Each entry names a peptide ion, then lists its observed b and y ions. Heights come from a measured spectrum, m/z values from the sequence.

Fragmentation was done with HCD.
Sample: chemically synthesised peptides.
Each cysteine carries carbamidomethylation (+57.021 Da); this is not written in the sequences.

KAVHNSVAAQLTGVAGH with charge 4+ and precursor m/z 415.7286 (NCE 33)
156.077 / 1000 "y1"; 200.139 / 10 "b2"; 213.098 / 350 "y2"; 213.119 / 10 "b6³⁺";
271.140 / 50 "y6²⁺"; 275.658 / 30 "b5²⁺"; 284.135 / 350 "y3"; 299.208 / 20 "b3";
319.174 / 110 "b6²⁺"; 368.709 / 100 "b7²⁺"; 383.204 / 90 "y4"; 404.227 / 400 "b8²⁺";
436.267 / 60 "b4"; 439.746 / 260 "b9²⁺"; 440.225 / 350 "y5"; 503.775 / 80 "b10²⁺";
541.273 / 140 "y6"; 550.310 / 20 "b5"; 637.342 / 50 "b6"; 654.357 / 30 "y7";
736.410 / 60 "b7"; 807.447 / 70 "b8"; 878.484 / 90 "b9"; 1006.543 / 20 "b10"

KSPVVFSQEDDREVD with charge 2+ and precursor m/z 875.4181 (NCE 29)
216.134 / 260 "b2"; 412.255 / 90 "b4"; 511.324 / 220 "b5"; 518.257 / 320 "y4";
633.284 / 370 "y5"; 658.392 / 70 "b6"; 748.311 / 160 "y6"; 759.365 / 190 "b13²⁺";
767.855 / 910 "y13²⁺"; 808.899 / 460 "b14²⁺"; 811.371 / 230 "y14²⁺"; 877.353 / 200 "y7";
1005.412 / 220 "y8"; 1092.444 / 760 "y9"; 1117.552 / 190 "b10"; 1239.512 / 1000 "y10";
1338.581 / 480 "y11"; 1437.649 / 110 "y12"; 1534.702 / 170 "y13"

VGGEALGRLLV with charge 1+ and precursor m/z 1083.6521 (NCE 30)
414.198 / 80 "b5"; 527.282 / 90 "b6"; 557.377 / 60 "y5"; 740.405 / 390 "b8";
741.498 / 440 "y7"; 853.489 / 110 "b9"; 927.562 / 40 "y9"; 966.573 / 260 "b10";
984.584 / 1000 "y10"

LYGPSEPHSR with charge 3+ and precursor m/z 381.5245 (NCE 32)
175.119 / 70 "y1"; 200.109 / 20 "y3²⁺"; 248.635 / 120 "y4²⁺"; 262.151 / 100 "y2";
277.155 / 40 "b2"; 334.176 / 10 "b3"; 356.672 / 20 "y6²⁺"; 399.210 / 90 "y3";
405.199 / 210 "y7²⁺"; 433.709 / 100 "y8²⁺"; 496.263 / 1000 "y4"; 625.305 / 140 "y5";
712.337 / 380 "y6"; 809.390 / 50 "y7"; 866.411 / 50 "y8"

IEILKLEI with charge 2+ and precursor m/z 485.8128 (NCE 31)
132.102 / 140 "y1"; 243.134 / 1000 "b2"; 356.218 / 170 "b3"; 364.749 / 30 "y6²⁺";
374.229 / 70 "y3"; 502.324 / 340 "y4"; 597.397 / 340 "b5"; 615.408 / 260 "y5";
710.481 / 50 "b6"; 728.492 / 370 "y6"; 839.524 / 120 "b7"; 857.534 / 240 "y7"

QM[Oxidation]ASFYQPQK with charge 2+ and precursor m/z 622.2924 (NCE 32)
147.113 / 80 "y1"; 275.171 / 60 "y2"; 276.101 / 70 "b2"; 347.138 / 20 "b3";
372.224 / 1000 "y3"; 500.283 / 40 "y4"; 663.346 / 140 "y5"; 744.302 / 10 "b6";
810.414 / 130 "y6"; 897.446 / 170 "y7"; 968.484 / 210 "y8"

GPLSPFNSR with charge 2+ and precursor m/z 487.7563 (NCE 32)
155.081 / 490 "b2"; 175.119 / 40 "y1"; 262.151 / 10 "y2"; 268.166 / 100 "b3";
310.661 / 80 "y5²⁺"; 354.177 / 20 "y6²⁺"; 355.198 / 110 "b4"; 376.194 / 30 "y3";
459.246 / 20 "y8²⁺"; 523.262 / 60 "y4"; 620.315 / 1000 "y5"; 707.347 / 690 "y6";
820.431 / 280 "y7"